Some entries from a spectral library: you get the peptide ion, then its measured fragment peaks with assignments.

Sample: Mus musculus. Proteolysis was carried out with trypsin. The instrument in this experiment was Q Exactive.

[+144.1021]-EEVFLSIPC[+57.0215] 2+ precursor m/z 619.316
120.0810(5) F immonium
133.0430(2) C(cam) immonium
136.0760(1)
145.1080(4) whole tag
159.0920(2)
162.0220(2)
175.1190(3)
179.0480(37) y1
230.1970(1)
246.1560(2) a1
258.1930(2)
274.1520(5) b1
276.1010(100) y2
291.2150(2)
375.1990(2) a2
378.2470(2)
401.1930(1)
403.1940(23) b2
418.2180(1)
474.2680(7) a3
484.2520(1) b3-H2O
500.2600(1)
501.2600(2)
502.2630(45) b3
621.3370(9) a4
631.3200(2) b4-H2O
648.3320(2)
649.3310(35) b4
722.4030(1)
734.4200(2) a5
762.4160(9) b5
777.4030(3)
821.4560(1) a6
825.4290(1)
830.4380(1)
831.4380(27) b6-H2O
834.4260(6)
849.4490(4) b6
981.4940(11)
1094.5800(13)
Estimated probability: 99%

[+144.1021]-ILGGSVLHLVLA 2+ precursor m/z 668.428
110.0710(87) H immonium
120.0810(7)
133.0430(2)
136.0760(4)
145.1080(22) whole tag
159.0920(3)
175.1190(12)
185.1650(5) int VL-CO
203.1390(3) y2
213.1600(5) int VL
223.1550(7) int LH-CO
230.1980(8) a1
244.0920(2)
251.1500(10) int LH
258.1930(14) b1
263.1390(2)
291.2150(7)
332.2080(5)
350.2180(4) int VLH
364.2340(2) int LHL
371.2770(10) b2
401.2870(3)
428.2980(3) b3
439.2900(3)
447.2880(13)
454.3150(4)
460.7840(4)
461.2850(100) b8(2+)
463.3020(2) int VLHL
484.3610(6)
485.3200(4) b4
503.8310(6)
517.8270(23) b9(2+)
527.3180(3)
530.3280(3)
544.3600(2) a5
551.2960(2)
553.3670(3)
554.3420(10) b5-H2O
555.3990(2)
567.3600(4) b10(2+)
572.3520(24) b5
631.3770(4)
635.8860(8)
636.3870(10)
643.4250(5) a6
653.4110(36) b6-H2O
664.3790(6)
671.4210(50) b6
749.4690(2)
756.5110(4) a7
763.4460(3)
777.4630(7)
783.5050(3)
784.5050(91) b7
817.4580(7)
876.5270(3)
890.5430(2) y9-H2O
893.5740(2) a8
900.4950(11)
921.5650(4) b8
1013.5770(19)
1077.5800(2)
1126.6620(14)
Estimated probability: 99%

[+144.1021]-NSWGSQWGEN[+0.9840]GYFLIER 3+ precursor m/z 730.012
110.0710(15)
120.0810(29) F immonium
130.0650(22)
133.0430(14)
136.0760(32) Y immonium
145.1080(37) whole tag
158.0920(9) y1-NH3
159.0920(72) W immonium
175.1190(64) y1
210.0410(10)
214.1180(9)
227.1020(9)
262.1500(9)
269.1250(19)
288.2030(8)
291.2150(56)
299.0890(24)
304.1610(9) y2
331.1880(31)
346.1850(10) b2
374.1570(83)
387.2710(10)
388.2690(9)
406.2410(12)
414.1150(19)
417.2450(11) y3
435.2710(15)
444.2730(59)
445.2920(19)
487.2420(21)
488.2440(36)
504.2750(14) a3
515.3450(10)
524.3300(20)
530.3300(9) y4
532.2640(8) b3
543.3410(96)
543.7940(12)
589.2840(16) b4
633.3700(13)
642.4110(46)
658.3080(18) b5-H2O
671.3980(17)
676.3190(10) b5
677.3960(19) y5
693.3430(11)
700.3180(13)
756.4520(15)
786.3640(10) b6-H2O
799.3840(12)
804.3720(19) b6
818.4690(13)
873.4270(10)
876.4710(8)
897.4830(32) y7
932.5130(12)
933.4940(21)
989.5310(28)
1012.5070(20) y8
1069.5570(9)
1086.5840(100)
1168.5530(13)
1198.5800(13) y10
1315.6169(34)
Estimated probability: 99%